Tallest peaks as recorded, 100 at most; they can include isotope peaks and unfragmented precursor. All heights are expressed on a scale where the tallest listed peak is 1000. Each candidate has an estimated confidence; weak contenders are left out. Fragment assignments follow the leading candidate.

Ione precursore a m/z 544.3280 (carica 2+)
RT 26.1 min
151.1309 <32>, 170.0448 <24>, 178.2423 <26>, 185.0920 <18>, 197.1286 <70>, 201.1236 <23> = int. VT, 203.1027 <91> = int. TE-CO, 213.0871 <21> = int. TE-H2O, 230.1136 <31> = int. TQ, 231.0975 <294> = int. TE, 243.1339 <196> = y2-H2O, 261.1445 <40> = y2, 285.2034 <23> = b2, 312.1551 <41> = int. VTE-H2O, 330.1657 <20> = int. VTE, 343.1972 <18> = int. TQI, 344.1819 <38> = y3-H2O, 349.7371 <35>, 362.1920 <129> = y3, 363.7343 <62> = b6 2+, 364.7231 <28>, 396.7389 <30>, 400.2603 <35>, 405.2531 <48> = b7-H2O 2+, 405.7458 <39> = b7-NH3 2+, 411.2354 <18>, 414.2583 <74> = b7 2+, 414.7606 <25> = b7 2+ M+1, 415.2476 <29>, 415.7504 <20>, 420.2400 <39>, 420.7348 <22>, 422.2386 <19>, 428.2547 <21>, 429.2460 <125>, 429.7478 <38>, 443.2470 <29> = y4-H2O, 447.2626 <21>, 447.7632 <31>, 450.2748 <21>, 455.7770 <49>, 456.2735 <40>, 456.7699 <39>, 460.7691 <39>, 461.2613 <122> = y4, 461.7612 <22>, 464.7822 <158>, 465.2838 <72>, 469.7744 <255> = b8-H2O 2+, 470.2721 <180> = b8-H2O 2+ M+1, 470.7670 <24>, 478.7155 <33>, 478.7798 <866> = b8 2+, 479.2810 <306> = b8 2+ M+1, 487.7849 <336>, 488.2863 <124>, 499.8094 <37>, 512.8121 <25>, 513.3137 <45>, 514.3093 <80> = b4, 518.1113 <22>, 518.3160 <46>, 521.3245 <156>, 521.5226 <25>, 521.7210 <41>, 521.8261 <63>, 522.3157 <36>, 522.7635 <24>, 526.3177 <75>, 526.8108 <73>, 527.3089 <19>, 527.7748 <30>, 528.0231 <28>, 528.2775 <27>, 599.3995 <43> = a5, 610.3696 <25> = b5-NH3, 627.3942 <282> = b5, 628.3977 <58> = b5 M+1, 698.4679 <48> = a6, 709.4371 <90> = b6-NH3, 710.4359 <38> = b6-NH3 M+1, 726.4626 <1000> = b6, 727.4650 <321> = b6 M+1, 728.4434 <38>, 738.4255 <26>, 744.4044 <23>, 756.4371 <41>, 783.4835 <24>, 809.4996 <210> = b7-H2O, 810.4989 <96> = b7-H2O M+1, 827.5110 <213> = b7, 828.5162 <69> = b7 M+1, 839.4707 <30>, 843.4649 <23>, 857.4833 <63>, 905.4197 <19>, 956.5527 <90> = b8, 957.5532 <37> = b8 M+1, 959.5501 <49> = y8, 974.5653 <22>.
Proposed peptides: {"KRTQIVTEI": 0.99}
Chemical formula: C47H86N14O15 | Explained intensity: 68% | Bonds covered: 7 of 8 | Species: Homo sapiens | Precursor neutral mass: 1086.641 Da | Order not fixed by the main ion series: T3-Q4

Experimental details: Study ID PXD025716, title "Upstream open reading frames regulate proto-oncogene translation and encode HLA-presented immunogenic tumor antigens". The material is from Homo sapiens. Sample details: material: CD34-enriched hematopoietic progenitor cells from mobilized blood; clinical group: benign (no hematological malignancy); extract: HLA class I peptides (W6/32 immunoaffinity); method: nano-LC-MS/MS, Orbitrap Fusion Lumos, CID, positive. The analysis was done without digesting the sample with a protease. These are CID spectra.